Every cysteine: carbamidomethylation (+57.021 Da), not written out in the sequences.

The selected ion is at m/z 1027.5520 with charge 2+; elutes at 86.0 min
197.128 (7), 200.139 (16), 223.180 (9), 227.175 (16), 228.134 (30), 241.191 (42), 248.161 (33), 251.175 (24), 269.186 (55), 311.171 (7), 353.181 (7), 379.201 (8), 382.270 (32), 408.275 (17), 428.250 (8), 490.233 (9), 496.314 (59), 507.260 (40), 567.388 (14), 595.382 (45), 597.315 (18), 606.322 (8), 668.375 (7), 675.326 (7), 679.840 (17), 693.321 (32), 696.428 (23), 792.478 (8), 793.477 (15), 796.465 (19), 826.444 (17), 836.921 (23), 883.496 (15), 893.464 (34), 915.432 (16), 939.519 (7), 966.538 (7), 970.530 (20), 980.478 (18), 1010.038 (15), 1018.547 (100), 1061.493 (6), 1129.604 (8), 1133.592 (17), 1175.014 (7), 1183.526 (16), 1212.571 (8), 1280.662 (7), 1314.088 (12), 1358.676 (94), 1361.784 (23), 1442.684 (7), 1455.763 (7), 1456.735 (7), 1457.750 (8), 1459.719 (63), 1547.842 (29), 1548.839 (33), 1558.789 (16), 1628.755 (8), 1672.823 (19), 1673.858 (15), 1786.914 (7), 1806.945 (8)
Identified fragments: 248.161 is y_2 +TK; 379.201 is y_3 +M; 507.260 is y_4 +Q; 693.321 is y_6 +AD; 1358.676 is y_12; 679.840 is y_12^2+; 1459.719 is y_13 +T; 1558.789 is y_14 +V; 1672.823 is y_15 +N; 836.921 is y_15^2+; 893.464 is y_16^2+ +L; 269.186 is b_2 +[+42.0106]-LL; 382.270 is b_3 +L; 496.314 is b_4 +N; 595.382 is b_5 +V; 696.428 is b_6 +T; 793.477 is b_7 +P; 1361.784 is b_12; 1547.842 is b_14 +AD; 1806.945 is b_16 +QM; 490.233 is y_4-17; 1442.684 is y_13-17; 251.175 is b_2-18; 241.191 is a_2; 567.388 is a_5; 1018.547 is parent-18^2+; 200.139 is int. LN-28; 227.175 is int. LL; 228.134 is int. LN; 428.250 is int. LNVT; 1548.839 is b_14 M+1
Top hit: [+42.0106]-LLLNVTPTVRPDADQMTK
Estimated confidence: 0.99
Modified residues: acetylation on the N-terminus
Molecular formula: C89H152N24O29S
Calculated mass: 2053.0878 Da
Precursor mass error: +0.8 ppm
Explained intensity: 73%
Bond coverage: 10 of 17
Protein: SCY1-like protein 2 (SCYL2, Q6P3W7)
Precursor neutral mass: 2053.089 Da
Stretches of unproven order: L1-L2, T8-D12, A13-D14, T17-K18

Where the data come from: This one is from Homo sapiens. Conditions of this sample: strain: A549; material: cells; treatment: TNF-alpha; extract: FLAG-TNF receptor complex pull-down, in-gel digestion; method: SILAC labelling; fraction: 3. Peptides were produced with trypsin as the protease. These are HCD spectra.